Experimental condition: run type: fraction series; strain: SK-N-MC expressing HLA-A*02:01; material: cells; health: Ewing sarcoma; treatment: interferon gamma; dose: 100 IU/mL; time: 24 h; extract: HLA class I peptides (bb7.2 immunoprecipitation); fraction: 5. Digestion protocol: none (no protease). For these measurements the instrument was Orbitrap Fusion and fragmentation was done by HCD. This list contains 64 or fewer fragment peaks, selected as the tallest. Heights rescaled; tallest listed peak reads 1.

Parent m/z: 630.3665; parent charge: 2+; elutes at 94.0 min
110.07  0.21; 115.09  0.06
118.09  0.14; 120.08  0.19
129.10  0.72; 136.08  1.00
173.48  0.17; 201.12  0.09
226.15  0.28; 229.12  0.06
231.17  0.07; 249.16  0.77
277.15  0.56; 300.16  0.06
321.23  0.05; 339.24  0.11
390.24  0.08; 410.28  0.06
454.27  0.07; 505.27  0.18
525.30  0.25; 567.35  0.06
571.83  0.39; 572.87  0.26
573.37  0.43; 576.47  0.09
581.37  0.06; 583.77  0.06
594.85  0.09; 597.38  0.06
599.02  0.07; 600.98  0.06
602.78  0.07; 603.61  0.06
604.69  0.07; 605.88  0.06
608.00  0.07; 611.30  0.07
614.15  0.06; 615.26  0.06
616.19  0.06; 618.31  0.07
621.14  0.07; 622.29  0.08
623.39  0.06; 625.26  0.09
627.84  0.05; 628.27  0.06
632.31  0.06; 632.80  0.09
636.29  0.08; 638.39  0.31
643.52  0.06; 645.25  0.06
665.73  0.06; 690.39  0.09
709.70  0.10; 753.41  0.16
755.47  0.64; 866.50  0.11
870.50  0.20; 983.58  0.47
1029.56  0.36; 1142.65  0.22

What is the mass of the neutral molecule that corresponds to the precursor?
1258.718 Da; that is (m/z − 1.00728) times 2.

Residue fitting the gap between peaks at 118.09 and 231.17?
They sit 113.08 apart, and that matches leucine or isoleucine (L/I) (residue mass 113.08).

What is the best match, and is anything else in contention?
YLLDPKIADLV, 0.99

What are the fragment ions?
118.09 = y1, 231.17 = y2, 755.47 = y7, 870.50 = y8, 983.58 = y9, 277.15 = b2, 390.24 = b3, 505.27 = b4, 1029.56 = b9, 1142.65 = b10, 571.83 = b10++, 249.16 = a2, 201.12 = int(LD-CO), 226.15 = int(PK), 229.12 = int(LD), 300.16 = int(IAD), 339.24 = int(PKI), 410.28 = int(PKIA), 454.27 = int(LDPK), 525.30 = int(PKIAD), 638.39 = int(PKIADL), 136.08 = imm Y

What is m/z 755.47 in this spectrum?
m/z 755.47 corresponds to y7, i.e. the last 7 residues (PKIADLV), charge 1+.

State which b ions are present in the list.
b2, b3, b4, b9 and b10.

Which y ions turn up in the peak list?
y1, y2, y7, y8 and y9.

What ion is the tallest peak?
The m/z 136.08 peak is imm Y, meaning the immonium ion of tyrosine.